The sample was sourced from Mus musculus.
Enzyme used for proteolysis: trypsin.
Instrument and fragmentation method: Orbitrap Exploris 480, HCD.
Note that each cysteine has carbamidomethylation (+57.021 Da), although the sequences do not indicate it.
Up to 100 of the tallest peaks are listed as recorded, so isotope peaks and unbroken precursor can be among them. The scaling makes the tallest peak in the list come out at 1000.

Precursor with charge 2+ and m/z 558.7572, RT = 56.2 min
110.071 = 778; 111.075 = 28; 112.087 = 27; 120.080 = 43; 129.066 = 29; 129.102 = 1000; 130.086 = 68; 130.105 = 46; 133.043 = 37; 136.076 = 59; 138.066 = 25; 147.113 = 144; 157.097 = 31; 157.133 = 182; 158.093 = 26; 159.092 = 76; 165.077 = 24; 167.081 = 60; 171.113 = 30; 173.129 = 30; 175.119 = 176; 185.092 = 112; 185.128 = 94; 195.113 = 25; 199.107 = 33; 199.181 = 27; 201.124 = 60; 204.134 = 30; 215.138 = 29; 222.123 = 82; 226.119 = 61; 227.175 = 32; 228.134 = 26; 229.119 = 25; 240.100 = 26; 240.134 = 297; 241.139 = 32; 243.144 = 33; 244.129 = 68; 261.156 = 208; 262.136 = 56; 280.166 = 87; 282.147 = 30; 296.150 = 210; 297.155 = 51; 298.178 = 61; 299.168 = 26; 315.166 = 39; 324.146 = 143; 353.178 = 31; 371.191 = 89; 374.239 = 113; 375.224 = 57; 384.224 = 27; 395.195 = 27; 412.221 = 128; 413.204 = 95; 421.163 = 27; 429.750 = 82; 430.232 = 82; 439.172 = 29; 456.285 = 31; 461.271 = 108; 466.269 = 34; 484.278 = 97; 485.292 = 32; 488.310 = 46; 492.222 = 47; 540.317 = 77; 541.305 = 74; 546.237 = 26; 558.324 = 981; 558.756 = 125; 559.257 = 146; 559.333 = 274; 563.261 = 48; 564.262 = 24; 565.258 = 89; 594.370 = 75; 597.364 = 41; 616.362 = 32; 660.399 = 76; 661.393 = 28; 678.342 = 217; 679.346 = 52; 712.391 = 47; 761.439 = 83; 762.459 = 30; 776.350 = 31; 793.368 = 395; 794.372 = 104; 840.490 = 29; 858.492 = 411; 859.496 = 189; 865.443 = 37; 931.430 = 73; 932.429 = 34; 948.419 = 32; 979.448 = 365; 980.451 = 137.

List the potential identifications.
HWDISSSER
Assignment confidence: 99%
Alternatives: none

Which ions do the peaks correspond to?
- y1, 175.119
- y5, 565.258
- y6, 678.342
- y7, 793.368
- y8, 979.448
- b2, 324.146
- b3, 439.172
- y1-NH3, 158.093
- y7-NH3, 776.350
- b3-H2O, 421.163
- a2, 296.150
- parent^2+, 558.756
- immonium H, 110.071
- immonium R-NH3, 112.087
- immonium W, 159.092
- immonium H isotope, 111.075
- a2 isotope, 297.155
- parent^2+ isotope, 559.257
- y6 isotope, 679.346
- y7 isotope, 794.372
- y8 isotope, 980.451

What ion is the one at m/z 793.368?
The ion y7 gives the peak at m/z 793.368; it corresponds to the last 7 residues (DISSSER), charge 1+.

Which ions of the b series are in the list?
b2 and b3.

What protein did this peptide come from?
tRNA-dihydrouridine(47) synthase [NAD(P)(+)]-like (Dus3l, Q91XI1), residues 525 to 533.

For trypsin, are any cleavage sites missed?
It has none.